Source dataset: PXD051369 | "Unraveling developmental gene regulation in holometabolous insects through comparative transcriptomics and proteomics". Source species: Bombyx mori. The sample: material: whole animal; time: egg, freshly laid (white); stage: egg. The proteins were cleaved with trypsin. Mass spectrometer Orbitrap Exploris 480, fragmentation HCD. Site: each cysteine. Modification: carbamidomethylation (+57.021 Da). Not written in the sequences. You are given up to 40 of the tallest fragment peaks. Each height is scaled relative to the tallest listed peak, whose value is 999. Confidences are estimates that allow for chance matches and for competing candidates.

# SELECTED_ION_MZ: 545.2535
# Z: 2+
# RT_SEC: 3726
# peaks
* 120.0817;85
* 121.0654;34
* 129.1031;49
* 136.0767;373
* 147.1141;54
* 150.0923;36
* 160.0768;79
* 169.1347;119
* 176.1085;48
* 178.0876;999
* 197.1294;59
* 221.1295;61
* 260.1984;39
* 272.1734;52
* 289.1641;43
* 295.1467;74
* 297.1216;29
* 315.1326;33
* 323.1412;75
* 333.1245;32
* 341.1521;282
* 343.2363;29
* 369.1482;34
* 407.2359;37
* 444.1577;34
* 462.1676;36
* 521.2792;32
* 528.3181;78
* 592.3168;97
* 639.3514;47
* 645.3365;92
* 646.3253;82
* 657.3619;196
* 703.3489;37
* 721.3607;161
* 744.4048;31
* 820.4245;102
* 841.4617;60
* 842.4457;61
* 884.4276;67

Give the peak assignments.
* 129.10 = y1-H2O+
* 136.08 = Imm-Y
* 147.11 = y1+
* 178.09 = a1+
* 260.20 = y2+
* 297.12 = int. EAN-H2O
* 315.13 = int. EAN
* 333.12 = int. ANM(+15.99)
* 341.15 = a2+
* 343.24 = y3-CH4SO+
* 369.15 = b2+
* 407.24 = y3+
* 462.17 = int. EANM(+15.99)
* 521.28 = y4+
* 528.32 = y5-CH4SO+
* 592.32 = y5+
* 657.36 = y6-CH4SO+
* 703.35 = y6-H2O+
* 721.36 = y6+
* 820.42 = y7-CH4SO+
* 884.43 = y7+

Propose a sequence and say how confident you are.
1. (+42.01)-YYEANM(+15.99)IK - probable, 85%

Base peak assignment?
The peak at m/z 178.0876 is assigned to a1+, which represents the first residue (Y), charge 1+, minus CO.

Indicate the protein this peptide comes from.
Vitellogenin (VG, Q27309), residues 972 to 979 (shared; other genes: 1).

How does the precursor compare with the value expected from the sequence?
The m/z should be 545.2497 in theory, so the error is +7.0 ppm.